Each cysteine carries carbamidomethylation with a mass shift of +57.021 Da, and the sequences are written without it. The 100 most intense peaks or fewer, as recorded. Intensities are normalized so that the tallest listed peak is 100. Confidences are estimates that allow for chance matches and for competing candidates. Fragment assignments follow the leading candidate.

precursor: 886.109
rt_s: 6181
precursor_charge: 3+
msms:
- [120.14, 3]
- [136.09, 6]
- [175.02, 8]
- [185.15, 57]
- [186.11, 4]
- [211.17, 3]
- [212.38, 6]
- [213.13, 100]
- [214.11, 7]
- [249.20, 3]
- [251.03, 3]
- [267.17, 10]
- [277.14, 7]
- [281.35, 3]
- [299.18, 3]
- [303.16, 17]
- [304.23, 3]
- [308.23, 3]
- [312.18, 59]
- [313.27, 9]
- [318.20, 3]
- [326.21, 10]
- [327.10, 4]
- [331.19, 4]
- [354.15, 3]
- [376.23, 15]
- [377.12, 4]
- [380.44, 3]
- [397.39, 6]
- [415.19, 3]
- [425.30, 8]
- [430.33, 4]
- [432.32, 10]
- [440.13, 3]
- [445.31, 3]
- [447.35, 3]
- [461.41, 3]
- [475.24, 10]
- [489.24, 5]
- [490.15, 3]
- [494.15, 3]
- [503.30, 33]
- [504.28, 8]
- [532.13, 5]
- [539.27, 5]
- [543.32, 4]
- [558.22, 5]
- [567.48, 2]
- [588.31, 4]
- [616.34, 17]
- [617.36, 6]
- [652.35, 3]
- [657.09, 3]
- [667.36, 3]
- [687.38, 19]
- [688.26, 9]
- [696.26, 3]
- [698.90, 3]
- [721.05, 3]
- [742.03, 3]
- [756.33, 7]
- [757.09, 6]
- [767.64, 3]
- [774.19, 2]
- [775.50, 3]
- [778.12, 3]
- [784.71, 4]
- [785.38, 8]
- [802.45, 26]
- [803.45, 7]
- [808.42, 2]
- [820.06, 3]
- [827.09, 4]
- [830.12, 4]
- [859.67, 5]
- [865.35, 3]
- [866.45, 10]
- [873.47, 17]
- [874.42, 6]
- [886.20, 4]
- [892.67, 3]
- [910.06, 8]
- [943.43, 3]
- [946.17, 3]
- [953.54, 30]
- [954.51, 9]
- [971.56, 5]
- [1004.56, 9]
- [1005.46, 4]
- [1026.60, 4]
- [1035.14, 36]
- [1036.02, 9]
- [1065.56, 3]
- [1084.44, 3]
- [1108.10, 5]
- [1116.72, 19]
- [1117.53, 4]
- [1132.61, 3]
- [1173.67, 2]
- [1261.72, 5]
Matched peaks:
303.16	y_3 +GAR
432.32	y_4 +E
503.30	y_5 +A
616.34	y_6 +I
687.38	y_7 +A
802.45	y_8 +D
873.47	y_9 +A
1004.56	y_10 +M
1132.61	y_11 +Q
1261.72	y_12 +E
756.33	y_14 2+ +HI
866.45	y_16 2+ +YG
910.06	y_17 2+ +S
953.54	y_18 2+ +S
1035.14	y_19 2+ +Y
1116.72	y_20 2+ +Y
213.13	b_2 +VL
312.18	b_3 +V
425.30	b_4 +L
588.31	b_5 +Y
376.23	b_6 2+ +Y
415.19	y_4-NH3
185.15	a_2
136.09	imm Y
504.28	y_5 13C
617.36	y_6 13C
688.26	y_7 13C
803.45	y_8 13C
874.42	y_9 13C
1005.46	y_10 13C
Top candidate: VLVLYYSSYGHIEQMADAIAEGAR (99%)
PTMs: none
Molecular formula: C119H182N30O37S
Bonds covered: 18 of 23
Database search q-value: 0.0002
Source protein: NAD(P)H dehydrogenase (quinone) (wrbA, A0ABU5LTP4)
Location: 4-27
Measured neutral mass: 2655.305 Da
Order not shown by the fragments: V1-L2, Y9-G10, H11-I12, G22-R24

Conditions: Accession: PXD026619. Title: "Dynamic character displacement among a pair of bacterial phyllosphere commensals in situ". Organisms in this study: Rhizobium sp. Leaf68 and Sphingomonas sp. Leaf257. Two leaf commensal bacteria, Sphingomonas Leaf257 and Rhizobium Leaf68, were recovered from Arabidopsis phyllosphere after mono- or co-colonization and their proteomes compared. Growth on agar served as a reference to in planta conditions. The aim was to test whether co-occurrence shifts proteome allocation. Proteolytic enzyme: trypsin. The instrument in this experiment was Orbitrap Fusion; ions were fragmented by HCD. MS2 resolution: low (0.5 m/z tolerance).